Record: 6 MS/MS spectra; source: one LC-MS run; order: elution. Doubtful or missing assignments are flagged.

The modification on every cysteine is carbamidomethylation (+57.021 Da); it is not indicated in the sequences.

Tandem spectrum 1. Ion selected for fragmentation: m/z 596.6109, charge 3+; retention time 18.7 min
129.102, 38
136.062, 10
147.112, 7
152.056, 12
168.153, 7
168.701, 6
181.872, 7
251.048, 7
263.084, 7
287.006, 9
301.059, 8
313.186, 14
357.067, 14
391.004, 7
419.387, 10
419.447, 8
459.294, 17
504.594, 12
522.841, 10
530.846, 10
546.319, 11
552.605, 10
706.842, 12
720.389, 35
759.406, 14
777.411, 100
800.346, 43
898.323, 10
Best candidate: KS[+79.9663]TGDSQNLGSSSPSKK (prob. 40%); KSTGDS[+79.9663]QNLGSSSPSKK (prob. 35%); KST[+79.9663]GDSQNLGSSSPSKK (prob. 15%)
Positional isomers that this scan does not fully resolve.
From protein: Growth arrest-specific protein 7 (GAS7, O60861)
Peak annotations, taking the likeliest candidate: 129.102: y1-18, 147.112: y1, 313.186: int. PSK, 459.294: y4, 546.319: y5, 720.389: y7, 759.406: y8-18, 777.411: y8, 800.346: b8-98, 898.323: b8

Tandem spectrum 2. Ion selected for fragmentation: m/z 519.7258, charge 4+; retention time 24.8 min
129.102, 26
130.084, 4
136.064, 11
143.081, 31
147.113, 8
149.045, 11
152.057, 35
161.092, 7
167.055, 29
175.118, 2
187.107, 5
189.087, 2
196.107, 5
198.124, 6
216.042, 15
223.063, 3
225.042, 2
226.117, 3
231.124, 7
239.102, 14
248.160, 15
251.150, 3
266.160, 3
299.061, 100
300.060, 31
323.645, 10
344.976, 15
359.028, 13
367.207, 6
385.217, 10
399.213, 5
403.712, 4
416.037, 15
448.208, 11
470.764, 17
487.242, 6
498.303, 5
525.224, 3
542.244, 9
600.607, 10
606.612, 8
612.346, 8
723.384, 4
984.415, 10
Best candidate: TSS[+79.9663]KHKEDVY[+79.9663]ENLHTK (prob. 85%); TS[+79.9663]SKHKEDVY[+79.9663]ENLHTK (prob. 10%)
Positional isomers that this scan does not fully resolve.
Calculated mass: 2074.8762 Da | Bond coverage: 8 of 15 | From protein: Tyrosine-protein phosphatase non-receptor type 6 (PTPN6, P29350)
Peak annotations, taking the likeliest candidate: 129.102: y1-18, 130.084: y1-17, 147.113: y1, 161.092: a2, 189.087: b2, 216.042: imm Y(ph), 248.160: y2, 367.207: y3-18, 385.217: y3, 498.303: y4, 542.244: y8(2+), 612.346: y5, 984.415: y7

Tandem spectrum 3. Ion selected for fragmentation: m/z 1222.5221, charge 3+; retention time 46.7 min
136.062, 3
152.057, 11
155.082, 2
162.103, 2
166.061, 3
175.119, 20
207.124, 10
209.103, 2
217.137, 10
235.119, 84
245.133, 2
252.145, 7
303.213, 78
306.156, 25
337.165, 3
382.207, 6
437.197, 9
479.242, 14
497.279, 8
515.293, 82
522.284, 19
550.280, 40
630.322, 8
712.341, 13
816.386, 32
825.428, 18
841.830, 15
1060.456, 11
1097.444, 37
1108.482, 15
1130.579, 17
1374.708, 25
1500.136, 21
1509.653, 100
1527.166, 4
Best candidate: MLPHAPGVQMQAIPEDAVHEDS[+79.9663]GDEDGEDPDKR (prob. 90%)
Calculated mass: 3664.5447 Da | Bond coverage: 10 of 32 | From protein: Histone deacetylase 2 (HDAC2, Q92769)
Peak annotations: 155.082: int. PG, 175.119: y1, 207.124: int. PH-28, 209.103: int. HA, 217.137: a2, 235.119: int. PH, 245.133: b2, 303.213: y2, 306.156: int. PHA, 382.207: int. PGVQ, 479.242: b4, 497.279: y4-18, 515.293: y4, 522.284: a5, 550.280: b5, 630.322: y5, 816.386: y7, 841.830: y15-98(2+), 1060.456: y9, 1097.444: y20-98(2+), 1374.708: b13, 1509.653: y28-98(2+)

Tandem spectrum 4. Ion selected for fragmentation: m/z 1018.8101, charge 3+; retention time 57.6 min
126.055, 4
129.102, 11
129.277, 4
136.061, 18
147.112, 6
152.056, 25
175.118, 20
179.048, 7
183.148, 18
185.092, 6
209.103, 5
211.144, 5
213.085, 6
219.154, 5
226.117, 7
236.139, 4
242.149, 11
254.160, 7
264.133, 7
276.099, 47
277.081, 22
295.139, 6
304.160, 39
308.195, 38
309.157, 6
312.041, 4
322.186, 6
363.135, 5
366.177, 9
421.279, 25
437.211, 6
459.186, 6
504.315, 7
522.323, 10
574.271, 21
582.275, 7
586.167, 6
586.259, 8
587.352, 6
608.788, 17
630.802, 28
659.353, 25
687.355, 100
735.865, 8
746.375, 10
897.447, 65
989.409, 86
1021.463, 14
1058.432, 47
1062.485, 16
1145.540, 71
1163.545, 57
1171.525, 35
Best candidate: AHLDHIPDYTPPLLTTIS[+79.9663]PEQESDER (prob. 98%)
Calculated mass: 3053.4019 Da | Bond coverage: 12 of 25 | From protein: CLK4-associating serine/arginine rich protein (CLASRP, Q8N2M8)
Peak annotations: 175.118: y1, 183.148: int. IP-28, 185.092: int. PD-28, 209.103: b2, 211.144: int. IP, 213.085: int. PD, 304.160: y2, 308.195: int. PPL, 322.186: b3, 366.177: int. HLD, 421.279: int. PPLL, 437.211: b4, 522.323: int. PPLLT, 574.271: b5, 582.275: b10(2+), 586.259: y10-98(2+), 630.802: b11(2+), 687.355: b6, 735.865: b13(2+), 897.447: y16-98(2+), 989.409: y8, 1058.432: y9-98, 1062.485: b9, 1145.540: b10-18, 1163.545: b10, 1171.525: y10-98

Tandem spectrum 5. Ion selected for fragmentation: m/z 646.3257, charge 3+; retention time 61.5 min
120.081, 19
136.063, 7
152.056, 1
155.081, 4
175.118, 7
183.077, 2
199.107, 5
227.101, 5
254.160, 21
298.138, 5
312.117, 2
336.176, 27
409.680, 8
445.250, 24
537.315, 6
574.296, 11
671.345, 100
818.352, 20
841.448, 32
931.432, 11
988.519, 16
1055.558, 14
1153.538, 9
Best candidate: RPS[+79.9663]SLQSLFGLPEAAGAR (prob. 45%); RPSS[+79.9663]LQSLFGLPEAAGAR (prob. 40%); RPSSLQS[+79.9663]LFGLPEAAGAR (prob. 5%)
Positional isomers that this scan does not fully resolve.
From protein: Homeobox protein cut-like 1 (CUX1, P39880)
Peak annotations, taking the likeliest candidate: 120.081: imm F, 175.118: y1, 199.107: int. PE-28, 227.101: int. PE, 254.160: b2, 298.138: int. PEA, 336.176: y7(2+), 409.680: b7-18(2+), 445.250: y5, 574.296: y6, 671.345: y7, 818.352: b7-18, 841.448: y9, 931.432: b8-18, 988.519: y10, 1055.558: b10-98, 1153.538: b10

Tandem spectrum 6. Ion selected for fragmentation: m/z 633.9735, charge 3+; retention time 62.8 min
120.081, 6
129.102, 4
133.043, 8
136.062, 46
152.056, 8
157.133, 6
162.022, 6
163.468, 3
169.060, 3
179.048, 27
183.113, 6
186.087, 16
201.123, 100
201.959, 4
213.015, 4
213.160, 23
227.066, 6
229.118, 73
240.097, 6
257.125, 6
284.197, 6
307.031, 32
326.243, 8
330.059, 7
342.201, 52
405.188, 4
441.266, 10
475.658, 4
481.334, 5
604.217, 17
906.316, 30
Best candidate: DILVLAAGQLGNMHSSNC (prob. 90%)
Calculated mass: 1898.8979 Da | Bond coverage: 6 of 17 | From protein: LIX1-like protein (LIX1L, Q8IVB5)
Peak annotations: 133.043: imm C(cam), 179.048: y1, 186.087: int. GQ, 201.123: a2, 213.160: int. LV, 229.118: b2, 257.125: int. AGQ, 284.197: int. VLA, 326.243: int. ILV, 342.201: b3, 441.266: b4, 604.217: y5, 906.316: y8

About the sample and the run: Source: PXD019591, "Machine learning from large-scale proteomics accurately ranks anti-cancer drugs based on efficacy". The material is from Homo sapiens. The peptides come from proteins digested with trypsin. These spectra were measured on Q Exactive Plus.